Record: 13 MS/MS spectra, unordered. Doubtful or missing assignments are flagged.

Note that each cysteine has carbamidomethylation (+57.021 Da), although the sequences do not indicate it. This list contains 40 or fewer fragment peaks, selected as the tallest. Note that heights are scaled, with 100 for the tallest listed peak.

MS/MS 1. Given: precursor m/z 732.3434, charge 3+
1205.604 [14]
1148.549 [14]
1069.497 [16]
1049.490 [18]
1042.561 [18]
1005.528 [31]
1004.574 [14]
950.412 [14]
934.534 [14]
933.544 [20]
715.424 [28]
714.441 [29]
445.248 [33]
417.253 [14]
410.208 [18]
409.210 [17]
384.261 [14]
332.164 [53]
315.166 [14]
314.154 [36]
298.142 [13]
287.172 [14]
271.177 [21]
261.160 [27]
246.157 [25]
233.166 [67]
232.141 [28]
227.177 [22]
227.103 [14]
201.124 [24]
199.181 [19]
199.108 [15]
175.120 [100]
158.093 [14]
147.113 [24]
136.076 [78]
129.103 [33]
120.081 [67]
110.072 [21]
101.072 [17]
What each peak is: 175.12 = y1 +R; 232.14 = y2 +G; 1069.50 = y9; 261.16 = b2 +FI; 158.09 = y1-NH3; 233.17 = a2; 298.14 = int PEA; 445.25 = int YAPI; 110.07 = imm H; 120.08 = imm F; 136.08 = imm Y
Suggested sequence: FIYNPEAGYAPIHEVM[Oxidation]DGR [low]

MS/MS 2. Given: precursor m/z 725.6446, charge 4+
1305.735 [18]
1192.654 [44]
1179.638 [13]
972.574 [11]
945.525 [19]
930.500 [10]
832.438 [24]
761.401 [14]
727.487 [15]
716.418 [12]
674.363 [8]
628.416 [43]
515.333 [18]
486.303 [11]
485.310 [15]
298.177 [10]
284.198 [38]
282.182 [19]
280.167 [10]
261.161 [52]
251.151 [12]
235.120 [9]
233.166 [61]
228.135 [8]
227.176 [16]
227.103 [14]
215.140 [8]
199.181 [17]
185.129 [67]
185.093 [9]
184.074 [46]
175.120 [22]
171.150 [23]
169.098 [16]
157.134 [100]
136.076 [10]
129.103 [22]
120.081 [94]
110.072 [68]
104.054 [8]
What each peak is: 175.12 = y1 +R; 515.33 = y4 +NLL; 628.42 = y5 +L; 727.49 = y6 +V; 972.57 = y8 +NM; 1192.65 = y10 +GY; 1305.74 = y11 +L; 185.13 = b2 +AI; 284.20 = b3 +V; 157.13 = a2; 199.18 = int LL-CO; 227.18 = int LL; 228.14 = int LN; 251.15 = int HL; 104.05 = imm M; 110.07 = imm H; 120.08 = imm F; 136.08 = imm Y
Suggested sequence: AIVVGNQDKLNSAFHLGYNMVLNLLR [high]
Bond coverage: 9 of 25
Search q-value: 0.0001

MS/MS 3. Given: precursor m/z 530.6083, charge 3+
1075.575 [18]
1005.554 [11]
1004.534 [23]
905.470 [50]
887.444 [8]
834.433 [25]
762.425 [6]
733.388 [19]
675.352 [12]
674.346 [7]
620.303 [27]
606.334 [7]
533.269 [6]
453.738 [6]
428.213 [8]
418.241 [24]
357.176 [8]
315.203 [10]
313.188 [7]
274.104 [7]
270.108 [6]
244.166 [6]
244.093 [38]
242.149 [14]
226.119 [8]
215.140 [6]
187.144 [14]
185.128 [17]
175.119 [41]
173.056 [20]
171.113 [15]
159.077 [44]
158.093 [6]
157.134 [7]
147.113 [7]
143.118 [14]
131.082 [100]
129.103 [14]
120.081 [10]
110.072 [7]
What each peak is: 175.12 = y1 +R; 418.24 = y3 +KD; 533.27 = y4 +D; 620.30 = y5 +S; 733.39 = y6 +I; 834.43 = y7 +T; 905.47 = y8 +A; 1004.53 = y9 +V; 1075.58 = y10 +A; 159.08 = b2 +SA; 274.10 = b3 +D; 158.09 = y1-NH3; 131.08 = a2; 143.12 = int AV-CO; 157.13 = int AL-CO; 171.11 = int AV; 173.06 = int DG; 185.13 = int AL; 187.14 = int TI-CO; 215.14 = int TI; 242.15 = int GAL; 244.09 = int ADG; 313.19 = int GALA; 357.18 = int DGAL
Suggested sequence: SADGALAVATISDKDR [very high]
Bond coverage: 11 of 15
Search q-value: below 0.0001

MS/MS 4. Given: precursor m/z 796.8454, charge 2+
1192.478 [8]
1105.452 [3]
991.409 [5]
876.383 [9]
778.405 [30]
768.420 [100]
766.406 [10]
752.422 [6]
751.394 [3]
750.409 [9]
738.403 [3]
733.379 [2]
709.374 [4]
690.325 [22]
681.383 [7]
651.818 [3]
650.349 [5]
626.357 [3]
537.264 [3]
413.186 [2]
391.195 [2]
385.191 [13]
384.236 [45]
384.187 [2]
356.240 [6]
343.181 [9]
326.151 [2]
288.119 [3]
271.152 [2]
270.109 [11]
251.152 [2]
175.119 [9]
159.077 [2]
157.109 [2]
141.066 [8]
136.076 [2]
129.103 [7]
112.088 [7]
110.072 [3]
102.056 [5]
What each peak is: 175.12 = y1 +R; 391.20 = y3 +TD; 690.33 = y6 +PAM; 876.38 = y8 +GE; 991.41 = y9 +D; 1105.45 = y10 +N; 1192.48 = y11 +S; 159.08 = b2 +GT; 288.12 = b3 +E; 157.11 = y1-H2O; 141.07 = b2-H2O; 270.11 = b3-H2O; 102.06 = imm E; 112.09 = imm R-NH3
Suggested sequence: GTELSNDGEPAMTDR [very high]
Bond coverage: 9 of 14
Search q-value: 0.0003

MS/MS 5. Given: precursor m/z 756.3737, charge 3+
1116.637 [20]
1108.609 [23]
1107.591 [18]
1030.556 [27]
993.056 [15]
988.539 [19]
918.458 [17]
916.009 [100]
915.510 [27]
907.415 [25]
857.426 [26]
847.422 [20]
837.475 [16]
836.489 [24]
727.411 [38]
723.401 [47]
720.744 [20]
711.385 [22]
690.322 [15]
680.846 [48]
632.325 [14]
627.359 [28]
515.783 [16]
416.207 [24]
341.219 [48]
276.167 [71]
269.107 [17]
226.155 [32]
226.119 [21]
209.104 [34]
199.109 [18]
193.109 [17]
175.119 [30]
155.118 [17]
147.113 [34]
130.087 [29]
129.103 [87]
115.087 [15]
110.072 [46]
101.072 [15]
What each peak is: 175.12 = y1 +R; 276.17 = y2 +T; 632.33 = y5 +QLD; 847.42 = y7 +SQ; 918.46 = y8 +A; 680.85 = y12^2+; 209.10 = b2 +AH; 907.42 = b9; 690.32 = b7-H2O; 101.07 = imm Q; 110.07 = imm H
Suggested sequence: AHPDTVSAQPPTFASQQLDTR [high]
Bond coverage: 7 of 20
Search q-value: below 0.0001

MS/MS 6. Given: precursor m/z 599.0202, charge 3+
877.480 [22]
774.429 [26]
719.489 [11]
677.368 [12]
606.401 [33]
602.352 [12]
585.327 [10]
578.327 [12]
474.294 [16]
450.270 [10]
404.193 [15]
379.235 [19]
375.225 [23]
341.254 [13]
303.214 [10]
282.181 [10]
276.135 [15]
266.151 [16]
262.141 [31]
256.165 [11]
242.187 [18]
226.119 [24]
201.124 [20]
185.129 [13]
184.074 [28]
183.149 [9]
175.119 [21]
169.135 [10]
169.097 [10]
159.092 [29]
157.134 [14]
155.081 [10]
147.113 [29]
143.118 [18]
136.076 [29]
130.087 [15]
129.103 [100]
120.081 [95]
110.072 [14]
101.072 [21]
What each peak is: 147.11 = y1 +K; 262.14 = y2 +D; 375.23 = y3 +L; 474.29 = y4 +V; 602.35 = y5 +Q; 877.48 = y7 +FQ; 242.19 = b2 +LK; 341.25 = b3 +V; 606.40 = b6 +PPA; 719.49 = b7 +L; 129.10 = y1-H2O; 130.09 = y1-NH3; 585.33 = y5-NH3; 256.17 = int ALA; 266.15 = int PPA; 282.18 = int PAL; 379.24 = int PPAL; 404.19 = int QFQ; 450.27 = int PPALA; 578.33 = int PPALAQ; 101.07 = imm Q; 120.08 = imm F
Suggested sequence: LKVPPALAQFQQVLDK [very high]
Bond coverage: 10 of 15
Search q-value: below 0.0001

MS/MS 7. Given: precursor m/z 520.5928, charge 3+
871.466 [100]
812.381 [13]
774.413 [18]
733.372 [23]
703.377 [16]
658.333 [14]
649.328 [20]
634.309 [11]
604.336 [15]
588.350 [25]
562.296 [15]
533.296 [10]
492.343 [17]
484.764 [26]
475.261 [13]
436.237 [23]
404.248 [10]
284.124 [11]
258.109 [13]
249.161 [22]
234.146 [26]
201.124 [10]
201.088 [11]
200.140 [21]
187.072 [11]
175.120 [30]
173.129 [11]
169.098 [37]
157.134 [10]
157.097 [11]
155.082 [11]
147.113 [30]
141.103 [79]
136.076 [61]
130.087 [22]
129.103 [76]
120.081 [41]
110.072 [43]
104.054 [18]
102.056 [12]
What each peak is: 175.12 = y1 +R; 475.26 = y5; 562.30 = y6 +S; 649.33 = y7 +S; 110.07 = imm H; 120.08 = imm F
Suggested sequence: ASHGVSAFGPSSASAAR [high]
Bond coverage: 4 of 16
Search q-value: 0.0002

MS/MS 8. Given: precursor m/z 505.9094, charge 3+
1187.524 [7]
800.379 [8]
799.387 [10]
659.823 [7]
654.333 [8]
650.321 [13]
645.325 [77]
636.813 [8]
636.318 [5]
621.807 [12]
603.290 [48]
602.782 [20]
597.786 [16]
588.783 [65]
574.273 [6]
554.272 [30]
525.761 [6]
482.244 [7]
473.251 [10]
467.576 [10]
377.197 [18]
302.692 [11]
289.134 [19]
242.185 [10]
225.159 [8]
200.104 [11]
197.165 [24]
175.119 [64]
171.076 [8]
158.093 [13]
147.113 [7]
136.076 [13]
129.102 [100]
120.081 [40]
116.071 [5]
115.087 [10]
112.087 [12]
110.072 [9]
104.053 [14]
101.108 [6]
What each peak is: 175.12 = y1 +R; 377.20 = y3 +AM; 603.29 = y5 +PE; 482.24 = y8^2+ +FGR; 525.76 = y9^2+ +S; 554.27 = y10^2+ +G; 242.19 = b2 +KI; 158.09 = y1-NH3; 289.13 = y2-NH3; 799.39 = y7-NH3; 588.78 = y11-H3PO4^2+; 645.33 = y12-H3PO4^2+; 225.16 = b2-NH3; 101.11 = a1; 473.25 = precursor-H3PO4^3+; 104.05 = imm M; 112.09 = imm R-NH3; 120.08 = imm F
Suggested sequence: KIS[Phospho]GSFGRPEAMR [very high]
Bond coverage: 7 of 12
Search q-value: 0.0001

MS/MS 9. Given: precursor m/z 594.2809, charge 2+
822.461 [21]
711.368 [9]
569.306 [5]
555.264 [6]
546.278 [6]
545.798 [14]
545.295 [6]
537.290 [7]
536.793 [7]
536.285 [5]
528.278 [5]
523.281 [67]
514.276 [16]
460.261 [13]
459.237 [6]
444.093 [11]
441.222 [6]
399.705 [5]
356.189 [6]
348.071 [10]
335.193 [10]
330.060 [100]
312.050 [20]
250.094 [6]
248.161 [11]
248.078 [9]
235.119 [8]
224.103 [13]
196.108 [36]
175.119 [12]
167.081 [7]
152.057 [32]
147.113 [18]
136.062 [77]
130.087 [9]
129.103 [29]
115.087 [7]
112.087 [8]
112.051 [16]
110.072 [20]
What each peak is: 147.11 = y1 +K; 248.16 = y2 +T; 335.19 = y3 +S; 569.31 = y5 +PH; 822.46 = y7 +PR; 460.26 = y8^2+ +P; 129.10 = y1-H2O; 130.09 = y1-NH3; 545.30 = precursor-H3PO4^2+; 110.07 = imm H; 112.09 = imm R-NH3
Suggested sequence: TS[Phospho]PPRPHSTK [moderate]; T[Phospho]SPPRPHSTK [very low]
Positional isomers that this scan does not fully resolve.

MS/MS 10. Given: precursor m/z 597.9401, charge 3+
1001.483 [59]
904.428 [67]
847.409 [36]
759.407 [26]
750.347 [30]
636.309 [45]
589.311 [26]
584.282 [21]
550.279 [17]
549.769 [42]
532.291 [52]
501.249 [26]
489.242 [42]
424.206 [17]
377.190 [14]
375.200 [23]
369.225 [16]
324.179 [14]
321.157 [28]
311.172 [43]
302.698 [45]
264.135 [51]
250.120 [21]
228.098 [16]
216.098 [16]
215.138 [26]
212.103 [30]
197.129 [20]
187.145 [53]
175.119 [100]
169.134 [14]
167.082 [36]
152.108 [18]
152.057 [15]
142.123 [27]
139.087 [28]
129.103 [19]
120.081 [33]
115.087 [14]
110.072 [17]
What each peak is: 175.12 = y1 +R; 375.20 = y3 +AE; 489.24 = y4 +N; 636.31 = y5 +F; 750.35 = y6 +N; 847.41 = y7 +P; 424.21 = y7^2+; 904.43 = y8 +G; 1001.48 = y9 +P; 501.25 = y9^2+; 549.77 = y10^2+ +P; 215.14 = b2 +LT; 584.28 = y11-H3PO4^2+; 197.13 = b2-H2O; 311.17 = b3-H2O; 187.15 = a2; 212.10 = int NP; 216.10 = int TN; 120.08 = imm F
Suggested sequence: LTNPTS[Phospho]PPGPNFNAER [high]
Bond coverage: 10 of 15

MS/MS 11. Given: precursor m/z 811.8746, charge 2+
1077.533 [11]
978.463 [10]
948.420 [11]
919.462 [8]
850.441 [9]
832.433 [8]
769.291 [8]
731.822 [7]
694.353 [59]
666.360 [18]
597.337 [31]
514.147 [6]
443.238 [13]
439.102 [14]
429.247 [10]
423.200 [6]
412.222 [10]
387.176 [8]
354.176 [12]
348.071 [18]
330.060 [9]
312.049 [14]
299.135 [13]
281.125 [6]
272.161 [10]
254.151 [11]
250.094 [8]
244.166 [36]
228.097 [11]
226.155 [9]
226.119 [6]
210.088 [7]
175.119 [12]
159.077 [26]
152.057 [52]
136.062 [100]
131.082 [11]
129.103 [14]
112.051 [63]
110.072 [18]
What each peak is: 244.17 = y2 +PK; 429.25 = y4 +GQ; 597.34 = y6 +PA; 948.42 = y9 +PSS[Phospho]; 159.08 = b2 +SA; 272.16 = b3 +L; 129.10 = y1-H2O; 226.16 = y2-H2O; 666.36 = y7-H3PO4; 850.44 = y9-H3PO4; 254.15 = b3-H2O; 412.22 = b5-H2O; 131.08 = a2; 226.12 = int PAG; 354.18 = int PAGQ
Suggested sequence: SALGTSASPSS[Phospho]PAGQPK [moderate]

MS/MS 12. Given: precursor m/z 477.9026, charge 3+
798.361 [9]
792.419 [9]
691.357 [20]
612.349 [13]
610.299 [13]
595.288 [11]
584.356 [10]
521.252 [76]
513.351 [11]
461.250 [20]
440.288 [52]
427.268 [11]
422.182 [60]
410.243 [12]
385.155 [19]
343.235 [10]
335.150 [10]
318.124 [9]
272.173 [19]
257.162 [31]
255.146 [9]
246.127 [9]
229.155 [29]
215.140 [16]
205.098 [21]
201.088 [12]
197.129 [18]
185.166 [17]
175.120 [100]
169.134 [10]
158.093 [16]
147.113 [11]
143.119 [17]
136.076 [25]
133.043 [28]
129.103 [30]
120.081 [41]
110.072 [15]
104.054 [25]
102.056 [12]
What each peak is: 175.12 = y1 +R; 335.15 = y2 +C; 422.18 = y3 +S; 521.25 = y4 +V; 691.36 = y6 +GI; 610.30 = b5; 798.36 = b7 +MG; 158.09 = y1-NH3; 318.12 = y2-NH3; 104.05 = imm M; 120.08 = imm F; 133.04 = imm C(cam); 136.08 = imm Y
Suggested sequence: KNFYGMGIVSCR [very high]
Bond coverage: 7 of 11
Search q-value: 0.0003

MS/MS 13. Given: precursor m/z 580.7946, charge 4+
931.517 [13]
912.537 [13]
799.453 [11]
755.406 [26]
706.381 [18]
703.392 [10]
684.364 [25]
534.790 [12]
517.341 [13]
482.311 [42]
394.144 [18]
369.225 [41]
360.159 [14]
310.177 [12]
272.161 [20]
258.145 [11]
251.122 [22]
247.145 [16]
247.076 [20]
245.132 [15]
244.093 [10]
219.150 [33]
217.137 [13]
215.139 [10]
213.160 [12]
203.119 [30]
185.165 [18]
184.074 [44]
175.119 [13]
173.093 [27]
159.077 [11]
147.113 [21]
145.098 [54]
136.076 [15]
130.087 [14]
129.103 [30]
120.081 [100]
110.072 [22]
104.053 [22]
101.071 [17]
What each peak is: 147.11 = y1 +K; 517.34 = y4 +KLE; 703.39 = y6 +AD; 931.52 = y8 +DI; 534.79 = y9^2+ +H; 706.38 = y12^2+ +LET; 173.09 = b2 +TA; 129.10 = y1-H2O; 130.09 = y1-NH3; 258.15 = y2-H2O; 799.45 = y7-NH3; 145.10 = a2; 360.16 = int DML; 394.14 = int FMD; 104.05 = imm M; 110.07 = imm H; 120.08 = imm F
Suggested sequence: TAFMDMLVLETHDIADKLEK [high]
Bond coverage: 7 of 19
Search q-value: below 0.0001

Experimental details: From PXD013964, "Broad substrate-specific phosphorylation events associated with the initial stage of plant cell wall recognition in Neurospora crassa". Sample species: Neurospora crassa. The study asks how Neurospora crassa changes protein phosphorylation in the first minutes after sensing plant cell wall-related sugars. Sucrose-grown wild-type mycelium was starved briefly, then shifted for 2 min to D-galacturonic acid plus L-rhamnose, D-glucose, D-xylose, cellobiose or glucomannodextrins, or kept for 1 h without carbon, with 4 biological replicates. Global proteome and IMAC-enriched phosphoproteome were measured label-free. The digest was prepared with trypsin. Instrument = Q Exactive.